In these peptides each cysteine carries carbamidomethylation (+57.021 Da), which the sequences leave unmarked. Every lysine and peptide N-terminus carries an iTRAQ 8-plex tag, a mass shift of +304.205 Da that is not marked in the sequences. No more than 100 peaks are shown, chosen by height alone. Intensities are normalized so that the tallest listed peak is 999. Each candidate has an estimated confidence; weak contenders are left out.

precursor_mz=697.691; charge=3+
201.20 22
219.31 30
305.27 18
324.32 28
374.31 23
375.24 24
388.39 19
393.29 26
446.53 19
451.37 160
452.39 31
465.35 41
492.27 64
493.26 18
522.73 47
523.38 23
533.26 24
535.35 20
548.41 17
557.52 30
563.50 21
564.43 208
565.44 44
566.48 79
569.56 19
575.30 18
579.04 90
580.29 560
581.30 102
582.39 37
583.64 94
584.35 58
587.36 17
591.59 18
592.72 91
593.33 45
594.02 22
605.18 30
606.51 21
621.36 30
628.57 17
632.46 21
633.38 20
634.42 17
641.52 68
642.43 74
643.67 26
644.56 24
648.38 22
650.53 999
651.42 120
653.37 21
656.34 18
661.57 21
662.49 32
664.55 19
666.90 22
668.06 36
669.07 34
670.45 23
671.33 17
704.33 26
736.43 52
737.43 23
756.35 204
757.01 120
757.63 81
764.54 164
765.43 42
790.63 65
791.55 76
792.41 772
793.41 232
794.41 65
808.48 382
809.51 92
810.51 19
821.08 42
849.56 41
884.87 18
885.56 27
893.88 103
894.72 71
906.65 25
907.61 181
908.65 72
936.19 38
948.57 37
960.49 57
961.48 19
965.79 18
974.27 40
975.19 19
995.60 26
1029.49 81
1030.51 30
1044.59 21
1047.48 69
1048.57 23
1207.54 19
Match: CDPDPASHVEDLK 99%
Molecular formula: C75[13C]14H143N23[15N]2O30S | Share of listed intensity explained: 64% | Cleavages seen: 9 of 12 | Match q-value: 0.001 | From protein: Similar to DC8/DC31 protein (Predicted), isoform CRA_b (Nsl1, A6JGY4) | Order not fixed by the main ion series: P3-D4, P5-A6, E10-D11
Ions assigned: y(1) at 451.37, y(2) at 564.43, y(4) at 808.48, y(5) at 907.61, y(6) at 1044.59, y(7) 2+ at 566.48, y(9) 2+ at 650.53, y(11) 2+ at 756.35, b(1) at 465.35, b(2) at 580.29, b(4) at 792.41, b(6) at 960.49, b(7) at 1047.48, b(8) 2+ at 592.72, b(11) 2+ at 764.54, b(12) 2+ at 821.08, y(3)-NH3 at 662.49, b(7)-H2O at 1029.49, y(1) isotope at 452.39, y(2) isotope at 565.44, b(2) isotope at 581.30, b(4) isotope at 793.41, y(4) isotope at 809.51, y(5) isotope at 908.65, b(6) isotope at 961.48, b(7)-H2O isotope at 1030.51, b(7) isotope at 1048.57

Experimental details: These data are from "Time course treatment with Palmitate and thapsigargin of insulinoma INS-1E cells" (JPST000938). The sample is from Rattus rattus. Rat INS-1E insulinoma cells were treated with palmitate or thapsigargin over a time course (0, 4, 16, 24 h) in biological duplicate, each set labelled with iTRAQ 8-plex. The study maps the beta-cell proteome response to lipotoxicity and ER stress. Conditions of this sample: material: INS-1E insulinoma cells; strain: INS-1E. Peptides were produced with trypsin as the protease. Measured on LTQ Orbitrap Velos (CID). The fragment scans are low resolution (about ±0.5 m/z).